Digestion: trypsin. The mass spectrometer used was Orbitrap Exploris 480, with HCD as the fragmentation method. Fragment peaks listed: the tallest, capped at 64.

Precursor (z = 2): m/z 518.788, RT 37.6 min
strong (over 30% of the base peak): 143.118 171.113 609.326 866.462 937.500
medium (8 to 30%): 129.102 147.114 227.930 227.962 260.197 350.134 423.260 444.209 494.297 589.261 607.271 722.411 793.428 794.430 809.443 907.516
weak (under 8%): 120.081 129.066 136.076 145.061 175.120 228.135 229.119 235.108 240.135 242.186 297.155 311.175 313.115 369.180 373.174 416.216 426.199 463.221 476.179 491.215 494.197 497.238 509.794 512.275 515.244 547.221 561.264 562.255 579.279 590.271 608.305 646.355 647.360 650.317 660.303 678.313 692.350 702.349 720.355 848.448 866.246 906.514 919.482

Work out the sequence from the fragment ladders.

The precursor is at m/z 518.788, its charge is 2+, and its neutral mass is 1035.561 Da.

y-ion series, C-terminus onward, starting at 19.018 (water plus a proton):
y1 147.114: +128.096 = K
y2 260.197: +113.083 = L/I
y3 423.260: +163.063 = Y
y4 494.297: +71.037 = A
y5 609.326: +115.029 = D
y6 722.411: +113.085 = L/I
y7 809.443: +87.032 = S
y8 866.462: +57.019 = G
y9 937.500: +71.038 = A
Last y -> MH+ (whole peptide): 99.07 = V

b series read N-terminus first; origin at a proton (1.007):
b2 171.113: +170.106 = a gap that could be A + V, or G + L/I
b3 228.135: +57.022 = G

Answer: the peptide is VAGSIDAYLK, with calculated mass 1035.560 Da. Caveat: nothing in these steps tells L from I.

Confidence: near certain
Peaks accounted for:
mz,ion
147.114,y1 +K
260.197,y2 +L
423.260,y3 +Y
494.297,y4 +A
609.326,y5 +D
722.411,y6 +I
809.443,y7 +S
866.462,y8 +G
937.500,y9 +A
171.113,b2 +VA
228.135,b3 +G
129.102,y1-H2O
242.186,y2-H2O
848.448,y8-H2O
919.482,y9-H2O
297.155,b4-H2O
143.118,a2
129.066,internal AG
145.061,internal GS
229.119,internal ID
235.108,internal AY
350.134,internal DAY
373.174,internal GSID
463.221,internal IDAY
136.076,imm. Y